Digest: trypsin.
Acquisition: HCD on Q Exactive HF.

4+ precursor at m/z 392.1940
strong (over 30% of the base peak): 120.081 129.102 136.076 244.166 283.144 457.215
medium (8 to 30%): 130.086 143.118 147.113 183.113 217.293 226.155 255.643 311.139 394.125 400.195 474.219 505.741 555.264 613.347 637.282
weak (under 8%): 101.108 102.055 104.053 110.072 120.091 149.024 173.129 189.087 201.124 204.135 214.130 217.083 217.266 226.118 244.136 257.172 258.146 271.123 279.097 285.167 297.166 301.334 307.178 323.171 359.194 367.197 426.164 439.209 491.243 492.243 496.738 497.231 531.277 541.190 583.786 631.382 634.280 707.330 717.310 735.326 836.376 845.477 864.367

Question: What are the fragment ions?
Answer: 101.108 (Imm-K); 102.055 (Imm-E); 104.053 (Imm-M); 129.102 (y1-H2O); 130.086 (y1-NH3); 147.113 (y1); 214.130 (b2); 257.172 (a3); 258.146 (y2-H2O); 285.167 (b3); 359.194 (y3-H2O); 400.195 (b4); 439.209 (b5-H2O); 457.215 (b5); 474.219 (y4-NH3); 491.243 (y4); 496.738 (y8-H2O++); 497.231 (y8-NH3++); 505.741 (y8++); 583.786 (y10++)

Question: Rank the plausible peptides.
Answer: RGADGVMRTMNTEK
How sure: 99%